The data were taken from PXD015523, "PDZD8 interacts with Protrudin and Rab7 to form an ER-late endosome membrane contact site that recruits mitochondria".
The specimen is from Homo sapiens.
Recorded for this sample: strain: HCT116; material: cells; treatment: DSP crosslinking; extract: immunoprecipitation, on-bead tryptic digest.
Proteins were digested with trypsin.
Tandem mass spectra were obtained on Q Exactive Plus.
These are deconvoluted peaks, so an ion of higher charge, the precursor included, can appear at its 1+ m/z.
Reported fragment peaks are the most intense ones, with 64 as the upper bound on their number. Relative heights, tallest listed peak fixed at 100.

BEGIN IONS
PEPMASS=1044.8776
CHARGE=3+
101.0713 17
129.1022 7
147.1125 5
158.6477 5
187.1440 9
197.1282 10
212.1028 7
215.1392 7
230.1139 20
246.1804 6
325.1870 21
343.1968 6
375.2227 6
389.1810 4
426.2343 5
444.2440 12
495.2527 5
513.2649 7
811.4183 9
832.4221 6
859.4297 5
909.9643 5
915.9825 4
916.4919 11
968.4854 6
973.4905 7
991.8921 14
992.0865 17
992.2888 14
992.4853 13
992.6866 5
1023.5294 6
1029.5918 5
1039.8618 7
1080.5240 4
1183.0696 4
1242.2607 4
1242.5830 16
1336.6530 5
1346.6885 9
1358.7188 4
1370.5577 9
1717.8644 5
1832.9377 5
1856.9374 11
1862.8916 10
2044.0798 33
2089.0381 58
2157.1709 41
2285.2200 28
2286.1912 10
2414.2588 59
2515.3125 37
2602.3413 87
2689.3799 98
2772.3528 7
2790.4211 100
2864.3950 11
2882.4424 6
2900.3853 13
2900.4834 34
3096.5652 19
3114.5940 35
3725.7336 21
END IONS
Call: LTQTSSTEQLNVLETETEVLNKEAVEVK
Estimated confidence: 99%
Modifications: none
Monoisotopic mass: 3131.6085 Da
Explained intensity: 62%
Cleavages seen: 14 of 27
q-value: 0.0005
From protein: WD repeat-containing protein 44 (WDR44, Q5JSH3)
Species: Homo sapiens
Precursor neutral mass: 3131.611 Da
Fragment annotation: 101.0713 imm Q, 129.1022 y1-18, 147.1125 y1, 187.1440 a2, 197.1282 b2-18, 212.1028 TQ-18 internal, 215.1392 b2, 230.1139 TQ internal, 246.1804 y2, 325.1870 b3-18, 343.1968 b3, 375.2227 y3, 426.2343 b4-18, 444.2440 b4, 513.2649 b5-18, 915.9825 y16^2+, 1029.5918 y9, 2044.0798 y18, 2157.1709 y19, 2285.2200 y20, 2414.2588 y21, 2515.3125 y22, 2602.3413 y23, 2689.3799 y24, 2790.4211 y25, 2900.4834 y26-18